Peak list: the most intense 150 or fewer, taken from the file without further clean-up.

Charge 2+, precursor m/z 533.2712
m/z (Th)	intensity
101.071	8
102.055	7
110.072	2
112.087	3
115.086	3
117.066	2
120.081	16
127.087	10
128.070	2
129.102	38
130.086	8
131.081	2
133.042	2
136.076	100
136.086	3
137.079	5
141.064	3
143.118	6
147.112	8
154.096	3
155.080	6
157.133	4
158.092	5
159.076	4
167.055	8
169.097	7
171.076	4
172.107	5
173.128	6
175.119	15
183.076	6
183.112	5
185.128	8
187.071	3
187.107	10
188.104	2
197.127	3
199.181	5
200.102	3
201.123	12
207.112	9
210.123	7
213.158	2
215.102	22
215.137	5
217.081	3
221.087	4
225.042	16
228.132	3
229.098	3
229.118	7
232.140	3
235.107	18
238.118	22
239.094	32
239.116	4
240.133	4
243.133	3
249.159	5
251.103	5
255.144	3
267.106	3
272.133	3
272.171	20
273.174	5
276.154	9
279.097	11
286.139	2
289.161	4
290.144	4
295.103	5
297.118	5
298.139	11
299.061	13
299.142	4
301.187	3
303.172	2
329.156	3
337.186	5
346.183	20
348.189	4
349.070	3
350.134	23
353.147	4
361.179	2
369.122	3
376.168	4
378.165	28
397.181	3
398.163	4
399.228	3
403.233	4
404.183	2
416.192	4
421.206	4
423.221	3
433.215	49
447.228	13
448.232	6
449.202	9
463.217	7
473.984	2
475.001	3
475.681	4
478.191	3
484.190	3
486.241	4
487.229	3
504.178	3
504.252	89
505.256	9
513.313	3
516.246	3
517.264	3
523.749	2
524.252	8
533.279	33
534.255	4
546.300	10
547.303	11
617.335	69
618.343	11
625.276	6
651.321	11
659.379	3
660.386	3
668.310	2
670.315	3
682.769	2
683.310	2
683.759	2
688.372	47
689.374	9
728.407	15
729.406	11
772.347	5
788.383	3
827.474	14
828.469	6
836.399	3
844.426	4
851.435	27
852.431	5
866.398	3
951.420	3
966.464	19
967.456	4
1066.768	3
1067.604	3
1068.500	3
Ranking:
- VDYALASGGGR	0.99
Calculated monoisotopic mass: 1064.5251 Da | Share of listed intensity explained: 50% | Cleavages seen: 10 of 10 | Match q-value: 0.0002 | Observed mass: 1064.528 Da
Fragment assignments:
  112.087 immonium R-NH3
  131.081 internal AS-CO
  136.076 immonium Y
  137.079 immonium Y isotope
  141.064 internal AS-H2O
  157.133 internal AL-CO
  158.092 y1-NH3
  159.076 internal AS
  175.119 y1
  185.128 internal AL
  187.107 a2
  207.112 internal YA-CO
  215.102 b2
  232.140 y2
  235.107 internal YA
  251.103 internal DY-CO
  272.133 y3-NH3
  279.097 internal DY
  289.161 y3
  329.156 y4-NH3
  346.183 y4
  348.189 internal YAL
  350.134 internal DYA
  378.165 b3
  416.192 y5-NH3
  421.206 a4
  433.215 y5
  449.202 b4
  463.217 internal DYAL
  486.241 y6-H2O
  487.229 y6-NH3
  504.252 y6
  505.256 y6 isotope
  617.335 y7
  618.343 y7 isotope
  688.372 y8
  689.374 y8 isotope
  851.435 y9
  852.431 y9 isotope
  966.464 y10

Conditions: This one is from Marchantia polymorpha. Experimental condition: run type: fraction series; material: thallus with rhizoids; pooled conditions: Tak-1, Tak-2, Mpfer-1, Mpmri-1; extract: strong cation exchange fractionation; fraction: SCX fraction 5. Digested with trypsin. Instrument used: Q Exactive Plus. Fragmentation used: HCD.